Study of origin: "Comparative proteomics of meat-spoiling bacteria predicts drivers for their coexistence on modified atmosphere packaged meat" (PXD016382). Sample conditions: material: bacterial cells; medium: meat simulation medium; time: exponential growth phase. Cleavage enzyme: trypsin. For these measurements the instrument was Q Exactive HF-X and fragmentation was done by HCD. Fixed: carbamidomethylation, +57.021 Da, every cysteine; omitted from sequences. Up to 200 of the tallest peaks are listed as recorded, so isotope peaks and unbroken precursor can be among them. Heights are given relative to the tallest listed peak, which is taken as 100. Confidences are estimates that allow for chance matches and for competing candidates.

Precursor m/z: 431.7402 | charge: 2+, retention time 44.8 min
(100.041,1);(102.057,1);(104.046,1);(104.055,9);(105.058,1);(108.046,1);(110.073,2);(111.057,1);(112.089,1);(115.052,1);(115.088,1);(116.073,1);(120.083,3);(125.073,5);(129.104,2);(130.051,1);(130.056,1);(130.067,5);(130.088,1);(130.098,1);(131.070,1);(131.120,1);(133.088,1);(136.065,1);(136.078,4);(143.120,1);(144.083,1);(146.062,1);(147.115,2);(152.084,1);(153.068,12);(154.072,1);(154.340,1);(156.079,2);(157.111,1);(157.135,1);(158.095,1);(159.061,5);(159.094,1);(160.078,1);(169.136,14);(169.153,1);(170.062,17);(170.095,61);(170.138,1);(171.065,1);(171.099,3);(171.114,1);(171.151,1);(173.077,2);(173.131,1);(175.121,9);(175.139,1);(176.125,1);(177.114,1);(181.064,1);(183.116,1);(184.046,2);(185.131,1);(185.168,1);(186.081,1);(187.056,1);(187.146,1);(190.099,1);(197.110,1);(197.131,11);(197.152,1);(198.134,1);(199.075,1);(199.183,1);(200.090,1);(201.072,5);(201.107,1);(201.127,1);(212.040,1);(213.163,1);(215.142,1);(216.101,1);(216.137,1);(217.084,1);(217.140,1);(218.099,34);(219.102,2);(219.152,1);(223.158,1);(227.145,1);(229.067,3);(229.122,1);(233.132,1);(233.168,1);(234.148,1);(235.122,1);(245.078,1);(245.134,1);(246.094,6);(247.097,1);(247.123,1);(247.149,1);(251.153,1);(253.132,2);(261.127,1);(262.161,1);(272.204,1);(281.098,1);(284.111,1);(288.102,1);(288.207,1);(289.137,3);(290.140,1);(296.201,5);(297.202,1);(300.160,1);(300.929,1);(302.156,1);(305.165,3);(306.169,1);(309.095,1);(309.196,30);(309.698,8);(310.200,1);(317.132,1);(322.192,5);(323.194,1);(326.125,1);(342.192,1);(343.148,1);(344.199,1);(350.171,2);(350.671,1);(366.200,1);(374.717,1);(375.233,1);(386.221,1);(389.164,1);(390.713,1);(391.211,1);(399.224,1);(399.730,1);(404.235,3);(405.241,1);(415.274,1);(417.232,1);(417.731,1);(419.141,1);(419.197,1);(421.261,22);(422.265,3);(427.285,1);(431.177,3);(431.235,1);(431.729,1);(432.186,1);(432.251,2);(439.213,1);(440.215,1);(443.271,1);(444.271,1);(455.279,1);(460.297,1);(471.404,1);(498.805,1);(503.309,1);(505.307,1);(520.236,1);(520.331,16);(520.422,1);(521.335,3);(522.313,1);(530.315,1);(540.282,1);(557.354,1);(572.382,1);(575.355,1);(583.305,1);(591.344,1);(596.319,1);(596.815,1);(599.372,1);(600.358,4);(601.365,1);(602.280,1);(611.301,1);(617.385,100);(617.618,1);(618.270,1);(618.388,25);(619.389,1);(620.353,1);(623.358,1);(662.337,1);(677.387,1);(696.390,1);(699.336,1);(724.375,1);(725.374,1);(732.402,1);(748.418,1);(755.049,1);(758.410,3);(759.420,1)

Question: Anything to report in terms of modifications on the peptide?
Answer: No, nothing to report.

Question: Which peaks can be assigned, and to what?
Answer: M immonium (104.055), M immonium M+1 (105.058), R-NH3 immonium (112.089), F immonium (120.083), y1-H2O (157.111), y1-NH3 (158.095), internal-PV-CO (169.136), y1 (175.121), y1 M+1 (176.125), internal-PV (197.131), internal-PV M+1 (198.134), a2 (218.099), a2 M+1 (219.102), internal-VF-CO (219.152), b2-NH3 (229.067), b2 (246.094), b2 M+1 (247.097), internal-VF (247.149), internal-PVV (296.201), internal-PVV M+1 (297.202), y2-NH3 (305.165), y2-NH3 M+1 (306.169), y5 2+ (309.196), y5 2+ M+1 (309.698), y5 2+ M+2 (310.200), y2 (322.192), y2 M+1 (323.194), b3-NH3 (326.125), b3 (343.148), y6 2+ (374.717), y3-NH3 (404.235), y3-NH3 M+1 (405.241), y3 (421.261), y3 M+1 (422.265), internal-PVVF (443.271), internal-PVVF M+1 (444.271), y4-NH3 (503.309), y4 (520.331), y4 M+1 (521.335), y5-NH3 (600.358), y5-NH3 M+1 (601.365), y5 (617.385), y5 M+1 (618.388), y5 M+2 (619.389)

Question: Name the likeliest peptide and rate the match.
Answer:
1) NMPVVFR: 99%

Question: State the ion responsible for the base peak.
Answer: The ion at m/z 617.385 is y5, corresponding to the last 5 residues (PVVFR), charge 1+.

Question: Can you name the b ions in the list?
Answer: b2 and b3.

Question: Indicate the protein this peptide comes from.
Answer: Alpha-ketoacid dehydrogenase subunit beta (pdhB, A0A1D2LSI4, Brochothrix thermosphacta), residues 110 to 116.

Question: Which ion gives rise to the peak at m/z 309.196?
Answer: Assignment for m/z 309.196: y5 2+, i.e. the last 5 residues (PVVFR), charge 2+.